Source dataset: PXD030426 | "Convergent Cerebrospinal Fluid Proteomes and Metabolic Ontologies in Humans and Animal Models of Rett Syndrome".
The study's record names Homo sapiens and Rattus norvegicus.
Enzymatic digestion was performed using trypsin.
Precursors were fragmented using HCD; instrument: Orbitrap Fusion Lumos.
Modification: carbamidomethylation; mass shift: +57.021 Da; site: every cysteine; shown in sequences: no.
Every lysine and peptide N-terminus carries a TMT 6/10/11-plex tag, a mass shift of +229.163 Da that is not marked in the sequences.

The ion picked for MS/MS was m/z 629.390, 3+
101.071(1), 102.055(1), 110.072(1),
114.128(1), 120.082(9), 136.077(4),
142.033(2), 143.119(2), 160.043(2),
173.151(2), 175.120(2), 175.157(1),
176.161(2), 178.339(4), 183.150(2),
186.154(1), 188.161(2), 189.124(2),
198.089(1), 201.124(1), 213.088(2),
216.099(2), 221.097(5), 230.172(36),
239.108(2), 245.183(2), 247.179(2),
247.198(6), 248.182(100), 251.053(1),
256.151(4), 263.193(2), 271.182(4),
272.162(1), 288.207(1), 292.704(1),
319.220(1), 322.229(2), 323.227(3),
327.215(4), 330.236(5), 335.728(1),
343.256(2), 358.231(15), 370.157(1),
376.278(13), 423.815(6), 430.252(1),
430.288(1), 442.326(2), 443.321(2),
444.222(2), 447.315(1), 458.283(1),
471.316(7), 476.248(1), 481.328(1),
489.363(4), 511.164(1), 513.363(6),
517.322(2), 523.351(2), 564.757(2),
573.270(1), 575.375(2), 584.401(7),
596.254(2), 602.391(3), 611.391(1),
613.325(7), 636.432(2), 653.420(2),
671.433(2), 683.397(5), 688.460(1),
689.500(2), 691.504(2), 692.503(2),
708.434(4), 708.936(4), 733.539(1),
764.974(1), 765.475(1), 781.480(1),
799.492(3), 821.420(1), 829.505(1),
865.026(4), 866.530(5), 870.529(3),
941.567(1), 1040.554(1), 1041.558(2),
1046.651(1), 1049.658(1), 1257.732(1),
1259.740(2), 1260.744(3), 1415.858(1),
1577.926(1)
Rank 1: QLPDLEDLKK
ID confidence: almost certain, 99%
Formula: C77[13C]12H151N16[15N]3O24
Calculated monoisotopic mass: 1885.1493 Da
Intensity explained: 29%
Backbone bonds with an ion: 7 of 9
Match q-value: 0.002
Protein: Carbohydrate sulfotransferase 15 (CHST15, Q7LFX5)
Location: 169-178
Neutral mass: 1885.148 Da
Residues whose order the peaks leave open: P3-D4, L5-E6
Marked peaks:
m/z 101.071: Q immonium
m/z 102.055: E immonium
m/z 230.172: whole tag
m/z 330.236: a1
m/z 358.231: b1
m/z 376.278: y1
m/z 423.815: y3²⁺
m/z 443.321: a2
m/z 471.316: b2
m/z 481.328: y4²⁺
m/z 602.391: y6²⁺
m/z 683.397: b4
m/z 708.434: y8²⁺
m/z 708.936: y8²⁺ iso1
m/z 733.539: y2
m/z 764.974: y9²⁺
m/z 765.475: y9²⁺ iso1
m/z 1040.554: b7
m/z 1041.558: b7 iso1
m/z 1415.858: y8